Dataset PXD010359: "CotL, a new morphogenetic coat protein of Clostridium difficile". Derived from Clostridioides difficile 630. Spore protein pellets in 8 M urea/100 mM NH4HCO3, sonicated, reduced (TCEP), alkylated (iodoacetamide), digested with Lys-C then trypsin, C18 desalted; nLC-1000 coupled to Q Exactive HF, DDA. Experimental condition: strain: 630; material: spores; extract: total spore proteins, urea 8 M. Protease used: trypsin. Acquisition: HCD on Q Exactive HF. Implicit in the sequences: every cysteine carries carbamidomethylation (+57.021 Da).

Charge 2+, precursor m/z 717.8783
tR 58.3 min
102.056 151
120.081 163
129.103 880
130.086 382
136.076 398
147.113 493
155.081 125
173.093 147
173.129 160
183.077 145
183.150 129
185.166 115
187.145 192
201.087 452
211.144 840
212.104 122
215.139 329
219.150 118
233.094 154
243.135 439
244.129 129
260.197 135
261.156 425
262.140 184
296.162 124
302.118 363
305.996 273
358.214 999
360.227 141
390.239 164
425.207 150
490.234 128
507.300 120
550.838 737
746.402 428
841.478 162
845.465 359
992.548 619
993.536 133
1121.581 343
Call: EALEFVNEIKDK [very high]
Elemental formula: C64H103N15O22 | Calculated monoisotopic mass: 1433.7402 Da | Error: +1.3 ppm | Share of listed intensity explained: 44% | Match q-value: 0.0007 | From protein: Triosephosphate isomerase (tpi, Q181T6) | Organism: Clostridioides difficile | Precursor neutral mass: 1433.742 Da
Assigned peaks: y1 147.113; y2 262.140; y3 390.239; y6 746.402; y7 845.465; y8 992.548; y9 1121.581; b2 201.087; y1-18 129.103; y1-17 130.086; y2-18 244.129; b2-18 183.077; b3-18 296.162; b4-18 425.207; a1 102.056; a2 173.093; imm. F 120.081